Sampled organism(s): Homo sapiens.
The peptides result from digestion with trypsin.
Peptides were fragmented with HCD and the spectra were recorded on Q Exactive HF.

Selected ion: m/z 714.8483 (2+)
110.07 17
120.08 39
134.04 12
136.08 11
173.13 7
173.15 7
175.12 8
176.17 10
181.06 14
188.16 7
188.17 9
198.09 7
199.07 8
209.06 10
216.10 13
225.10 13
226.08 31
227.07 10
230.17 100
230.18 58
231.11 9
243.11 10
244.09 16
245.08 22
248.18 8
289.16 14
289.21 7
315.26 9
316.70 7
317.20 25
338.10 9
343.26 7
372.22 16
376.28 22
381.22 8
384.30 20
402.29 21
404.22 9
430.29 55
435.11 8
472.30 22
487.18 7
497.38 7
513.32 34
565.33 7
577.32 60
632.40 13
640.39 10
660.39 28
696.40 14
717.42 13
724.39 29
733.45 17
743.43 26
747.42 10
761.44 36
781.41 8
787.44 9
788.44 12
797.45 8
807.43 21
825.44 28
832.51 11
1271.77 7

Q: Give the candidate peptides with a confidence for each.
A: [TMT6plex]-SIM[Oxidation]FTVQNED
Confidence: firm

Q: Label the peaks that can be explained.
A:
ion	m/z
y1	134.04
b1	317.20
b2	430.29
b3	577.32
b4	724.39
b5	825.44
y2-H2O	245.08
y4-H2O	487.18
b3-CH4SO	513.32
b4-CH4SO	660.39
b5-CH4SO	761.44
b5-H2O	807.43
a1	289.21
a2	402.29
a4	696.40
a5	797.45
immonium F	120.08
intact tag	230.17

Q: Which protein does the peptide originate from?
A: Interleukin-18 (IL18, Q14116), residues 184 to 193.

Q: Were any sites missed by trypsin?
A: Zero missed sites.

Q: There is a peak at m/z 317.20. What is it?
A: Peak m/z 317.20 -> b1: the first residue (S), charge 1+.